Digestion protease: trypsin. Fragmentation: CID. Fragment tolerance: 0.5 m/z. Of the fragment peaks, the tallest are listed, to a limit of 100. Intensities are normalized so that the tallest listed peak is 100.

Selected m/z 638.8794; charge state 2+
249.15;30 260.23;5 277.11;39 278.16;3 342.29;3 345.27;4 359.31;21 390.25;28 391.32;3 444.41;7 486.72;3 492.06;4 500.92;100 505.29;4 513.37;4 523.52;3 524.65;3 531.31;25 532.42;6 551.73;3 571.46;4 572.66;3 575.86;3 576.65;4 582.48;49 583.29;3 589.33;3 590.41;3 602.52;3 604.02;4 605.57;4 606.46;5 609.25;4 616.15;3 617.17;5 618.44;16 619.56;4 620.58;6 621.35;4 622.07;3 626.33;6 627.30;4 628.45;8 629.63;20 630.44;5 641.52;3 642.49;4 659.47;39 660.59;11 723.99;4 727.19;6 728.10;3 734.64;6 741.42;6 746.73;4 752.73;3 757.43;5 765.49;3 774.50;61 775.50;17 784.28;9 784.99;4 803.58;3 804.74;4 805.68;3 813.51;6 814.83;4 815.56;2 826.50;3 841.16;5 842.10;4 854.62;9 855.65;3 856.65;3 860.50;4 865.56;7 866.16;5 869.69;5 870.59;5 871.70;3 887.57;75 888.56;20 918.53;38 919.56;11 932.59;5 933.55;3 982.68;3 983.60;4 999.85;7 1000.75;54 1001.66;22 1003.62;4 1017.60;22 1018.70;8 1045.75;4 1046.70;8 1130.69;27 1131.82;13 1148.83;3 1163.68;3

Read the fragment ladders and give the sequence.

Converting the precursor at m/z 638.8794 (2+) to neutral mass gives 1275.744 Da.

We read the y series from the C-terminus, starting from water plus a proton (19.018):
y2 260.23: +241.21 = perhaps K/Q + L/I (order unknown)
y3 359.31: +99.08 = V
y5 531.31: +172.00 = perhaps A + T, or D + G (order unknown)
y6 659.47: +128.16 = K/Q
y7 774.50: +115.03 = D
y8 887.57: +113.07 = L/I
y9 1000.75: +113.18 = L/I
y10 1163.68: +162.93 = Y
How far from the last y ion to MH+? 113.07 = L/I

b ladder (N-terminus first), start = proton (1.007):
b2 277.11: +276.10 = perhaps E + F, or E + M(+15.99), or L/I + Y (order unknown)
b3 390.25: +113.14 = L/I
b5 618.44: +228.19 = perhaps D + L/I, or E + V, or M + P, or N + N (order unknown)
b7 803.58: +185.14 = perhaps A + N, or G + K/Q (order unknown)
b8 918.53: +114.95 = D
b9 1017.60: +99.07 = V
b10 1130.69: +113.09 = L/I
Delta mass, final b ion to full peptide (MH+ minus water): 128.05 = K/Q

b 803.58 plus y 531.31 differs from the neutral mass plus two protons by 57.13 = G

matched_peptide = LYLLDKGDVLK; calculated_mass = 1275.744 Da. The mass differences alone cannot distinguish L from I or K from Q.

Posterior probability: 99%
Ions assigned: 249.15 [a(2)], 260.23 [y(2)], 277.11 [b(2)], 342.29 [y(3)-NH3], 359.31 [y(3)], 390.25 [b(3)], 391.32 [b(3) isotope], 500.92 [y(9)^2], 513.37 [y(5)-H2O], 531.31 [y(5)], 532.42 [y(5) isotope], 582.48 [y(10)^2], 618.44 [b(5)], 619.56 [b(5) isotope], 641.52 [y(6)-H2O], 659.47 [y(6)], 660.59 [y(6) isotope], 757.43 [y(7)-NH3], 774.50 [y(7)], 775.50 [y(7) isotope], 803.58 [b(7)], 887.57 [y(8)], 888.56 [y(8) isotope], 918.53 [b(8)], 919.56 [b(8) isotope], 982.68 [y(9)-H2O], 983.60 [y(9)-NH3], 1000.75 [y(9)], 1001.66 [y(9) isotope], 1017.60 [b(9)], 1018.70 [b(9) isotope], 1130.69 [b(10)], 1131.82 [b(10) isotope], 1163.68 [y(10)]